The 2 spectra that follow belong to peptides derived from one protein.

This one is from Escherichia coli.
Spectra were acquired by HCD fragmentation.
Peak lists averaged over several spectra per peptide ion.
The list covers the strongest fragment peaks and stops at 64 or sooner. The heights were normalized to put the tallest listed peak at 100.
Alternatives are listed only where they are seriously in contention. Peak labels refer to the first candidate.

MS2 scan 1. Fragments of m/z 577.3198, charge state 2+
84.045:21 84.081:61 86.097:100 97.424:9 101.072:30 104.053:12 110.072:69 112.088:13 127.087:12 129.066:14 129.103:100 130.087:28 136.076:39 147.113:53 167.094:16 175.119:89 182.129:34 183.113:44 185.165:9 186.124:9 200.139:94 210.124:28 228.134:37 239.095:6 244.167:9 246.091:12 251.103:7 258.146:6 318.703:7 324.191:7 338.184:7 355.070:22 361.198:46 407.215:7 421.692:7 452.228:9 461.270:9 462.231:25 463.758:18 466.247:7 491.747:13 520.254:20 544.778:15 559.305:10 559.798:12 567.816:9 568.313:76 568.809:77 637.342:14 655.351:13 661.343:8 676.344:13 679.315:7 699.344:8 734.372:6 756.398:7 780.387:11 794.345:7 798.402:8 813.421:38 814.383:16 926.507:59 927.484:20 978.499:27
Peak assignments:
  147.11 y1
  461.27 y4
  655.35 y5
  756.40 y6
  813.42 y7
  407.22 y7^2+
  926.51 y8
  463.76 y8^2+
  228.13 b2
  129.10 y1-H2O
  130.09 y1-NH3
  258.15 y2-NH3
  637.34 y5-H2O
  210.12 b2-H2O
  324.19 b3-NH3
  676.34 b6-NH3
  338.18 b6-H2O^2+
  101.07 a1
  200.14 a2
  568.31 parent-H2O^2+
  568.81 parent-NH3^2+
  452.23 internal GTH[+57.0215]V
  466.25 internal LGTH[+57.0215]
  84.05 Q-NH3 immonium
  84.08 K-NH3 immonium
  86.10 L/I immonium
  110.07 H immonium
Suggested sequence: QVLGTH[+57.0215]VSQK - 0.99

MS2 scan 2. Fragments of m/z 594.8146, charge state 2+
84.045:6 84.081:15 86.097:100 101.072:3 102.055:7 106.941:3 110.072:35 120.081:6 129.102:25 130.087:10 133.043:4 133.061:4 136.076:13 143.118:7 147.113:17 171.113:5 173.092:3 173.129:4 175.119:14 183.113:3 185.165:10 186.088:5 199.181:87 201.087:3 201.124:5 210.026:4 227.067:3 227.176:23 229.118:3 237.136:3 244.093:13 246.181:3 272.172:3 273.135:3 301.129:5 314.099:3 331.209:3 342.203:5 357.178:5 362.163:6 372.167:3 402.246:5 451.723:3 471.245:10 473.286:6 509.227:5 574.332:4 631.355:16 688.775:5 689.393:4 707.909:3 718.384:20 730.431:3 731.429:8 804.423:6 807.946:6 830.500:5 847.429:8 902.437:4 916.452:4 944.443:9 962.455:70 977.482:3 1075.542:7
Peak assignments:
  175.12 y1
  331.21 y3
  402.25 y4
  473.29 y5
  574.33 y6
  631.36 y7
  718.38 y8
  847.43 y9
  962.46 y10
  1075.54 y11
  227.18 b2
  342.20 b3
  471.25 b4
  944.44 y10-H2O
  199.18 a2
  173.09 internal TA
  201.12 internal IS[+27.9949]-CO
  229.12 internal IS[+27.9949]
  84.05 E-H2O immonium
  86.10 L/I immonium
  102.06 E immonium
Suggested sequence: IIS[+27.9949]ESGTAAGVR - 0.99

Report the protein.
Alanine--tRNA ligase (alaS, P00957).

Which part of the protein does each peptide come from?
QVLGTHVSQK (576-585), IISESGTAAGVR (682-693).

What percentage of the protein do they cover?
3% coverage, from 22 of 876 residues.